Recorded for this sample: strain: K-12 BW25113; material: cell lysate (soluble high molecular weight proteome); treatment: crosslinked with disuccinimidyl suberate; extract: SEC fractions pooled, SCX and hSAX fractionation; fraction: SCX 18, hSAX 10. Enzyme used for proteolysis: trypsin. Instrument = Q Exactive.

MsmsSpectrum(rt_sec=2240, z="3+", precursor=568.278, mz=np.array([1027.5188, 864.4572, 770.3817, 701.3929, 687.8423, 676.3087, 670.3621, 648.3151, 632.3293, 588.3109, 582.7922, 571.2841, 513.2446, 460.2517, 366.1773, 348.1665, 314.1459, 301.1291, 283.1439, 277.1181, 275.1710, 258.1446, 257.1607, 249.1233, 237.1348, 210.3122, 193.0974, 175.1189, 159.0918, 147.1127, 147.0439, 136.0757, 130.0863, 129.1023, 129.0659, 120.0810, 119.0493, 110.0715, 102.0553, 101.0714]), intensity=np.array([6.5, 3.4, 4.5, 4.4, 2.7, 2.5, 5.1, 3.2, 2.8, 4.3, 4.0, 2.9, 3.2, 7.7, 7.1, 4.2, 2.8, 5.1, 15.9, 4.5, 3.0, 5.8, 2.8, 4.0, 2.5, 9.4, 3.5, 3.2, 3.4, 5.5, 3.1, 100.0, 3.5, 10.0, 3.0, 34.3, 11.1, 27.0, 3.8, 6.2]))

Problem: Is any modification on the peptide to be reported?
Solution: Nope.

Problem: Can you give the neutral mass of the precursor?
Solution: 1701.812 Da; that is (m/z − 1.00728) times 3.

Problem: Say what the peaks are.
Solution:
* 101.0714 = Q immonium
* 102.0553 = E immonium
* 110.0715 = H immonium
* 120.0810 = F immonium
* 129.1023 = y1-H2O
* 130.0863 = y1-NH3
* 136.0757 = Y immonium
* 147.1127 = y1
* 237.1348 = VH internal
* 249.1233 = FE-CO internal
* 257.1607 = y2-H2O
* 258.1446 = y2-NH3
* 275.1710 = y2
* 277.1181 = FE internal
* 283.1439 = a2
* 301.1291 = HY internal
* 314.1459 = QGQ internal
* 348.1665 = EVH-H2O internal
* 366.1773 = EVH internal
* 460.2517 = y4
* 513.2446 = FEVH internal
* 571.2841 = y5-NH3
* 582.7922 = y9(2+)
* 588.3109 = y5
* 632.3293 = y10(2+)
* 648.3151 = a5
* 676.3087 = b5
* 687.8423 = y11-H2O(2+)
* 701.3929 = y6
* 770.3817 = y12(2+)
* 864.4572 = y7
* 1027.5188 = y8

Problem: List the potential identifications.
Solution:
1. YFEVHYYLQGQQK, 0.99

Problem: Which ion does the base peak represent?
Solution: That's Y immonium at m/z 136.0757, in other words the immonium ion of tyrosine.